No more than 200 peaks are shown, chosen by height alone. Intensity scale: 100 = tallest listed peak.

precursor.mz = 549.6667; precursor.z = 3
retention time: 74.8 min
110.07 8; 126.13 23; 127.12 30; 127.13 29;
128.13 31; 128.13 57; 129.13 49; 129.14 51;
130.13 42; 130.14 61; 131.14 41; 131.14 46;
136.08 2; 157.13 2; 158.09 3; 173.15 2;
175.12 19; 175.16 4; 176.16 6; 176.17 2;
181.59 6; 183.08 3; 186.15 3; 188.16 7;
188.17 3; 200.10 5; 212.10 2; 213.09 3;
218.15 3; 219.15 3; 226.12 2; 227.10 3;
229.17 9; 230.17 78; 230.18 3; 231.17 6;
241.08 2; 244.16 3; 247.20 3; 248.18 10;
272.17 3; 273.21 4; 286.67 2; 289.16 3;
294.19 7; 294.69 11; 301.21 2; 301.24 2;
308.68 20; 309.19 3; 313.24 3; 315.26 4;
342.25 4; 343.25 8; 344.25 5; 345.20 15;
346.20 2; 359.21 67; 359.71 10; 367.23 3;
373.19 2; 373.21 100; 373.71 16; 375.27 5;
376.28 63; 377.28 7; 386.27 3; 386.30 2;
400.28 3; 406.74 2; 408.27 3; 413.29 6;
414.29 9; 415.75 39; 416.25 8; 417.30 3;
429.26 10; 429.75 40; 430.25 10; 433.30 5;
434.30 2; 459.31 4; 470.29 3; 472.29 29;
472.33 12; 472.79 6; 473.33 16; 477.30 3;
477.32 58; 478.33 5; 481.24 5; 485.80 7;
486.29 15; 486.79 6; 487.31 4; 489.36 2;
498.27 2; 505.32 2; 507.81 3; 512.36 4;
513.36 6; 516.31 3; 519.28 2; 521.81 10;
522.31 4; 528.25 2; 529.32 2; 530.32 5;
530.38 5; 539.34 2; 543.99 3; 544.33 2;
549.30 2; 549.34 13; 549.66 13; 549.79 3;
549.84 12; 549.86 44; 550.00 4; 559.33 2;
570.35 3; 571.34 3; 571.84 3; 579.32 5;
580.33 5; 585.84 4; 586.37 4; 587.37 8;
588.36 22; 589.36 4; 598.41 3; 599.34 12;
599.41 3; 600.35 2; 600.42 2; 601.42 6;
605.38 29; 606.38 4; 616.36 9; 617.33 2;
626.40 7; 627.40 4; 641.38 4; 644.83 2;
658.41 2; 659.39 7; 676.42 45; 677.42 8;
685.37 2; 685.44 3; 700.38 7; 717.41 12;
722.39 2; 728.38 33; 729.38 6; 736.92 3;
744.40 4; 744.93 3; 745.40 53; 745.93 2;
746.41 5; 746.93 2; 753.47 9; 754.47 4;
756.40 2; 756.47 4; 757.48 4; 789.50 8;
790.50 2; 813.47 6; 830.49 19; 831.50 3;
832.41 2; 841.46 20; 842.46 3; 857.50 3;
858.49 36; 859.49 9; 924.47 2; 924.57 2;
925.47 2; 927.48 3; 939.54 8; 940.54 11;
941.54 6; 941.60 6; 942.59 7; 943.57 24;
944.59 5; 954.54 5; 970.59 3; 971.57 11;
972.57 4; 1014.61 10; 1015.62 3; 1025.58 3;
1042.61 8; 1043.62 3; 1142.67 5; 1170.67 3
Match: [TMT6plex]-RTEELIAQTK[TMT6plex]
Estimated confidence: secure, 99%
PTMs: a TMT 6/10/11-plex tag on the N-terminus and a TMT 6/10/11-plex tag on K10; Molecular formula: C66[13C]8H129N17[15N]2O22; Precursor error: +0.9 ppm; Bond coverage: 9 of 9; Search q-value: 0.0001
Peak labels: 376.28 -> y1; 477.32 -> y2; 605.38 -> y3; 676.42 -> y4; 789.50 -> y5; 386.27 -> b1; 244.16 -> b2++; 616.36 -> b3; 308.68 -> b3++; 745.40 -> b4; 373.21 -> b4++; 858.49 -> b5; 429.75 -> b5++; 971.57 -> b6; 486.29 -> b6++; 1042.61 -> b7; 521.81 -> b7++; 1170.67 -> b8; 585.84 -> b8++; 459.31 -> y2-H2O; 587.37 -> y3-H2O; 294.19 -> y3-H2O++; 658.41 -> y4-H2O; 659.39 -> y4-NH3; 1014.61 -> y7-NH3; 507.81 -> y7-NH3++; 571.84 -> y8-H2O++; 470.29 -> b2-NH3; 599.34 -> b3-NH3; 728.38 -> b4-NH3; 841.46 -> b5-NH3; 954.54 -> b6-NH3; 1025.58 -> b7-NH3; 717.41 -> a4; 830.49 -> a5; 943.57 -> a6; 1142.67 -> a8; 543.99 -> parent-NH3+++; 549.66 -> parent+++; 200.10 -> AQ internal; 230.17 -> intact tag; 126.13 -> tag reporter; 127.12 -> tag reporter; 127.13 -> tag reporter; 128.13 -> tag reporter; 128.13 -> tag reporter; 129.13 -> tag reporter; 129.14 -> tag reporter; 130.13 -> tag reporter; 130.14 -> tag reporter; 131.14 -> tag reporter; 131.14 -> tag reporter; 231.17 -> intact tag M+1; 309.19 -> b3++ M+1; 373.71 -> b4++ M+1; 377.28 -> y1 M+1; 430.25 -> b5++ M+1; 478.33 -> y2 M+1; 486.79 -> b6++ M+1; 522.31 -> b7++ M+1; 544.33 -> parent-NH3+++ M+1; 606.38 -> y3 M+1; 677.42 -> y4 M+1; 729.38 -> b4-NH3 M+1; 746.41 -> b4 M+1; 790.50 -> y5 M+1; 831.50 -> a5 M+1; 842.46 -> b5-NH3 M+1; 859.49 -> b5 M+1; 972.57 -> b6 M+1; 1015.62 -> y7-NH3 M+1; 1043.62 -> b7 M+1

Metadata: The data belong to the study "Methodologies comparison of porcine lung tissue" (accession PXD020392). Taxon: Sus scrofa domesticus. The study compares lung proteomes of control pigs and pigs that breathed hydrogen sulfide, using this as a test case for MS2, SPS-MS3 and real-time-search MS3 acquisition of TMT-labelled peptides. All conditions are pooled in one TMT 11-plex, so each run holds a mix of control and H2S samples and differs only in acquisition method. Recorded for this sample: material: lung tissue; tmt mix: control and hydrogen sulfide inhalation lung samples; fraction: fraction 4. Enzymatic digestion was performed using trypsin. The measurements used Orbitrap Fusion Lumos as the mass spectrometer and HCD for fragmentation.